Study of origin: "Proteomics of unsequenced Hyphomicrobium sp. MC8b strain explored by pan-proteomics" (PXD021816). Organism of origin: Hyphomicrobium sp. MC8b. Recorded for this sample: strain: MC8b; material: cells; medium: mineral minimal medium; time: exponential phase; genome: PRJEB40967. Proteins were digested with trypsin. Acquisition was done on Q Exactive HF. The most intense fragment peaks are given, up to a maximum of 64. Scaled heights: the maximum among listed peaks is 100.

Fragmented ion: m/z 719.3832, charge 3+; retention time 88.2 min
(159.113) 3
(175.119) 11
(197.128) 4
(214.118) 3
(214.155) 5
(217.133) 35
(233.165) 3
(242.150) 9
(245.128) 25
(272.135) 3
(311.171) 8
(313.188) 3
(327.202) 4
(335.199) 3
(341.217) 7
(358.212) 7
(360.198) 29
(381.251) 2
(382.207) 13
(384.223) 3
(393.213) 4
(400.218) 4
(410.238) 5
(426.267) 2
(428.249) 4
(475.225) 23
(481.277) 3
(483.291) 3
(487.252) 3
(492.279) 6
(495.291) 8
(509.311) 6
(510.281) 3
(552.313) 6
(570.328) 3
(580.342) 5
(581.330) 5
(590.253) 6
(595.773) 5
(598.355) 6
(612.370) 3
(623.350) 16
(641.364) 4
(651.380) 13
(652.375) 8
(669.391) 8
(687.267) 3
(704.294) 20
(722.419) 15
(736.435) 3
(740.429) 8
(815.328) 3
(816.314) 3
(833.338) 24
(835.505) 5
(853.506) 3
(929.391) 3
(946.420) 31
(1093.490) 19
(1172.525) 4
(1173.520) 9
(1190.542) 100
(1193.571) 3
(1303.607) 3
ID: QLVSVAAALIPFLENDDANR
ID confidence: near certain, 99%
Could also be: none found
Mods: none
Molecular formula: C95H154N26O31
Theoretical neutral mass: 2155.1273 Da
Precursor error: +0.2 ppm
Cleavages seen: 16 of 19
Order not shown by the fragments: Q1-L2, V5-A6, A18-N19
Peak annotations: {"y1 +R": 175.119, "y3 +AN": 360.198, "y4 +D": 475.225, "y5 +D": 590.253, "y6 +N": 704.294, "y7 +E": 833.338, "y8 +L": 946.420, "y9 +F": 1093.490, "y10 +P": 1190.542, "y10^2": 595.773, "b2 +QL": 242.150, "b3 +V": 341.217, "b4 +S": 428.249, "b6 +VA": 598.355, "b7 +A": 669.391, "b8 +A": 740.429, "b9 +L": 853.506, "y2-17": 272.135, "y6-17": 687.267, "y7-18": 815.328, "y7-17": 816.314, "y8-17": 929.391, "y10-18": 1172.525, "y10-17": 1173.520, "b4-18": 410.238, "b5-18": 509.311, "b6-18": 580.342, "b6-17": 581.330, "b7-18": 651.380, "b8-18": 722.419, "b9-18": 835.505, "a2": 214.155, "AAA internal": 214.118, "PF-28 internal": 217.133, "PF internal": 245.128, "VAAA internal": 313.188, "AAAL internal": 327.202, "IPF internal": 358.212, "PFLE internal": 487.252}